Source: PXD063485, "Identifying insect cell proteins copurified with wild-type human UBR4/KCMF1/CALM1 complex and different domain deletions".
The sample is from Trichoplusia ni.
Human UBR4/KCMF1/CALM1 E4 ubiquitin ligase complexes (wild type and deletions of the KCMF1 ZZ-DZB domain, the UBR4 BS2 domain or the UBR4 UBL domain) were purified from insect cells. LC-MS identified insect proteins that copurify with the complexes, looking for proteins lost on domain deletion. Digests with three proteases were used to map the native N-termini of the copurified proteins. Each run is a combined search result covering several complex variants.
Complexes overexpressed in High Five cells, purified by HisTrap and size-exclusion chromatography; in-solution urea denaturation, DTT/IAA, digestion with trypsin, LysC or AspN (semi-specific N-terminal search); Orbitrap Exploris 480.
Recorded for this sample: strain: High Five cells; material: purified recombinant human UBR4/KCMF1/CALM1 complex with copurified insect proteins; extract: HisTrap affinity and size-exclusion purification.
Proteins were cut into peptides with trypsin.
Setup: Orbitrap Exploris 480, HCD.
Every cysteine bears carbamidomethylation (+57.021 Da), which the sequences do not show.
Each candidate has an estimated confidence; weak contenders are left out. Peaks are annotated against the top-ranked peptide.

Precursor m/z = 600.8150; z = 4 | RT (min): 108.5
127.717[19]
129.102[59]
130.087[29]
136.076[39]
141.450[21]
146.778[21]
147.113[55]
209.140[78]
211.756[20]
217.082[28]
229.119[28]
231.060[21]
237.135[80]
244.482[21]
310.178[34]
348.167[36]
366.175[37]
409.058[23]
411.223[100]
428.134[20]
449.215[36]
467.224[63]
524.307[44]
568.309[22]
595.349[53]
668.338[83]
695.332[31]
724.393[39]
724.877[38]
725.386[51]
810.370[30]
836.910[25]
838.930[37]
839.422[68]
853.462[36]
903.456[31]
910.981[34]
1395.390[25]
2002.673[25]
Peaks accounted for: y1-H2O 129.102; y1-NH3 130.087; immonium Y 136.076; y1 147.113; a2 209.140; internal VE 229.119; internal DD 231.060; b2 237.135; y2 310.178; b6++ 348.167; b3 366.175; y3 411.223; b4-H2O 449.215; b4 467.224; y4 524.307; y5 595.349; b12++ 668.338; b6 695.332; y6 724.393; b13++ 724.877; b13++ 13C 725.386; b7 810.370; b15++ 838.930; y7 839.422; y15++ 853.462; b16++ 903.456; y16++ 910.981
Sequence: HVETLDDGQLRALLDEAITYK (confidence 99%)
Mods: none
Chemical formula: C105H170N28O36
Theoretical neutral mass: 2399.2333 Da
Precursor error: -1.0 ppm
Intensity explained: 82%
Bonds covered: 15 of 20
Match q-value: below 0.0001
Order taken from the database: H1-V2, G8-A12